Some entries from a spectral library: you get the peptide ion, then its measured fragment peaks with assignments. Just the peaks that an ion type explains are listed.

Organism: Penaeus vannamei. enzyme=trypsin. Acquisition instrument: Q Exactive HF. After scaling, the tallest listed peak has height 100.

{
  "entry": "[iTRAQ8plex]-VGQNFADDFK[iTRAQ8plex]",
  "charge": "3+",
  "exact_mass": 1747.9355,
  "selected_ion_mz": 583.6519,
  "ms2": [[305.208, 27, "intact tag"], [404.280, 28, "b1"], [451.314, 100, "y1"], [461.300, 9, "b2"], [589.357, 13, "b3"], [598.385, 15, "y2"], [703.402, 30, "b4"], [713.406, 7, "y3"], [828.436, 9, "y4"], [899.473, 9, "y5"]]
}
P(correct): 99%

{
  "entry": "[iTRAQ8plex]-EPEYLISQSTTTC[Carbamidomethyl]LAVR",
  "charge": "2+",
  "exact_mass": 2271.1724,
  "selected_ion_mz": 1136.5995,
  "ms2": [[136.075, 6, "immonium Y"], [175.119, 14, "y1"], [227.101, 5, "int(PE)"], [390.165, 8, "int(PEY)"], [406.256, 9, "a1"], [434.250, 100, "b1"], [503.245, 4, "int(PEYL)"], [660.350, 6, "b3"], [795.418, 3, "a4"], [820.426, 3, "y7"], [823.419, 6, "b4"], [936.491, 6, "b5"], [1008.505, 4, "y9"], [1049.570, 3, "b6"], [1119.558, 4, "y10-17"], [1223.604, 12, "y11"], [1336.686, 8, "y12"], [1449.760, 5, "y13"], [1612.822, 3, "y14"], [1838.946, 23, "y16"]]
}
P(correct): 99%

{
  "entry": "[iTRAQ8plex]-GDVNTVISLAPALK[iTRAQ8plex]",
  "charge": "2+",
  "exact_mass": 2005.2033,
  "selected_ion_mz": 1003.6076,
  "ms2": [[282.181, 7, "int(LAP)"], [362.230, 18, "b1"], [451.315, 70, "y1"], [477.258, 100, "b2"], [564.400, 20, "y2"], [576.327, 19, "b3"], [690.370, 30, "b4"], [732.491, 79, "y4"], [773.406, 19, "b5-18"], [791.419, 38, "b5"], [803.528, 24, "y5"], [862.489, 11, "a6"], [872.475, 27, "b6-18"], [873.467, 9, "b6-17"], [890.485, 47, "b6"], [916.605, 7, "y6"], [1072.593, 20, "b8-18"], [1090.604, 16, "b8"], [1116.726, 11, "y8"], [1185.678, 19, "b9-18"], [1203.697, 12, "b9"], [1274.723, 29, "b10"]]
}
P(correct): 99%

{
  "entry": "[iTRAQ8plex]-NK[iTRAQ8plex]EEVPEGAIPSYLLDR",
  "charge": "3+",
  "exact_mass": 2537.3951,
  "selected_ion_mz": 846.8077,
  "ms2": [[136.076, 40, "immonium Y"], [175.119, 52, "y1"], [355.161, 16, "int(PEGA)"], [419.250, 11, "b1"], [490.803, 13, "b3^2"], [555.322, 100, "b4^2"], [604.857, 82, "b5^2"], [717.893, 9, "b7^2"], [746.413, 17, "b8^2"], [781.932, 36, "b9^2"], [838.481, 13, "b10^2"], [863.462, 73, "y7"], [976.540, 9, "y8"], [1104.604, 18, "y10"], [1109.629, 13, "b4"], [1208.706, 12, "b5"], [1233.643, 9, "y11"], [1330.699, 54, "y12"]]
}
P(correct): 99%

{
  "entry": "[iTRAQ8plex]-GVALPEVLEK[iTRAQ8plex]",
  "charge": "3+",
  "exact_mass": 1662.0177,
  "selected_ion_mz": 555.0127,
  "ms2": [[102.056, 5, "immonium E"], [185.165, 8, "int(VL-28)"], [199.108, 21, "int(PE-28)"], [213.159, 4, "int(VL)"], [215.139, 7, "int(LE-28)"], [227.103, 66, "int(PE)"], [243.134, 6, "int(LE)"], [326.171, 26, "int(PEV)"], [362.230, 17, "b1"], [433.306, 9, "a2"], [451.316, 64, "y1"], [461.301, 44, "b2"], [504.344, 4, "a3"], [509.807, 7, "y6^2"], [532.339, 100, "b3"], [562.350, 16, "y2-18"], [580.360, 56, "y2"], [617.432, 10, "a4"], [645.423, 100, "b4"], [693.445, 39, "y3"], [792.519, 15, "y4"], [871.518, 51, "b6"], [921.560, 5, "y5"], [970.595, 13, "b7"], [1018.605, 8, "y6"]]
}
P(correct): 99%